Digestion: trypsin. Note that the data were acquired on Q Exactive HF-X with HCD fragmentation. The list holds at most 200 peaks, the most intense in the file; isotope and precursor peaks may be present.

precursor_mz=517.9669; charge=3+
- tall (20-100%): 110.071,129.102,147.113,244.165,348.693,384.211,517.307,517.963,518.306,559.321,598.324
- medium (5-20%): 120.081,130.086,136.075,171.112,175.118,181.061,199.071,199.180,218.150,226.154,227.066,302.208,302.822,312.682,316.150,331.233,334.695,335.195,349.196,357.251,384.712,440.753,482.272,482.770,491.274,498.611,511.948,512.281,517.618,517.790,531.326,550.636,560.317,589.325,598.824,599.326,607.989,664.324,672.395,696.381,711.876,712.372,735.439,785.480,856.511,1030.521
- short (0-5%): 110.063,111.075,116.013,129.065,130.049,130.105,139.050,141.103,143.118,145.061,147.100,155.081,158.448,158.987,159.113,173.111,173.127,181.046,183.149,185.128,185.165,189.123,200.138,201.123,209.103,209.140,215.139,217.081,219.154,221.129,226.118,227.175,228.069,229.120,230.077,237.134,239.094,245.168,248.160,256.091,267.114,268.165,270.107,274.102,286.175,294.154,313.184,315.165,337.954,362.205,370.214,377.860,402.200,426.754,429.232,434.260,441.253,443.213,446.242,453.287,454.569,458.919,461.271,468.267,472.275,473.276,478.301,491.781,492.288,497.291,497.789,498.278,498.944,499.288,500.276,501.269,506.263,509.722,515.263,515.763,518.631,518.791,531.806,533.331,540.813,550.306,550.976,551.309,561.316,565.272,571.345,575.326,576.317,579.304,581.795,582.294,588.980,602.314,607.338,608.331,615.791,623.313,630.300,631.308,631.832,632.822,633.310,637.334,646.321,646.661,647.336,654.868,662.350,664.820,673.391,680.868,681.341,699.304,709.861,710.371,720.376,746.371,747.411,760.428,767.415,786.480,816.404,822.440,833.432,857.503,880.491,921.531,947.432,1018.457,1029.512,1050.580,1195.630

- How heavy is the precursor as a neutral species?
  1550.879 Da, where the mass equals 3 times (m/z − 1.00728).

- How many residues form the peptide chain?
  Residue count: 14.

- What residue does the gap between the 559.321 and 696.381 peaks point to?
  Gap: 137.060 | Match: histidine (H) | Residue mass: 137.059

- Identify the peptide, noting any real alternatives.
  TRTSLHALTVDLPK
Probability correct: 0.99

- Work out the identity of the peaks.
  129.102 y1-H2O | 598.324 b11++ | 110.071 Imm-H | 348.693 b6++ | 244.165 y2 | 559.321 b5 | 147.113 y1 | 384.211 b7++ | 517.963 precursor+++ | 130.086 y1-NH3 | 482.272 b9-H2O++ | 598.824 b11++ iso1 | 672.395 y6 | 349.196 b6++ iso1 | 440.753 b8++ | 856.511 y8 | 531.326 a5 | 226.154 y2-H2O | 589.325 b11-H2O++ | 384.712 b7++ iso1 | 785.480 y7 | 696.381 b6 | 357.251 y3 | 316.150 int(TVD) | 491.274 b9++ | 599.326 b11++ iso2 | 482.770 b9-H2O++ iso1 | 429.232 int(LTVD) | 441.253 b8++ iso1 | 767.415 b7 | 201.123 int(SL) | 531.806 b10-H2O++ | 245.168 y2 iso1 | 173.127 int(SL-CO) | 654.868 b12++ | 215.139 int(LT) | 571.345 y5 | 491.781 b9++ iso1 | 786.480 y7 iso1 | 446.242 b4 | 540.813 b10++ | 472.275 y4 | 130.105 y1-H2O iso1 | 497.789 y9++ iso1 | 497.291 y9++ | 209.103 int(HA) | 1195.630 b11 | 185.128 int(AL) | 111.075 Imm-H iso1 | 880.491 b8 | 229.120 int(DL) | 286.175 y5++
Apparently also in the isolation window: KGSEVESVKEFLAK (3+, m/z 517.62): 218.150 y2 | 331.233 y3 | 402.200 b4 | 478.301 y4 | 501.269 b5 | 735.439 y6 | 816.404 b8 | 1050.580 y9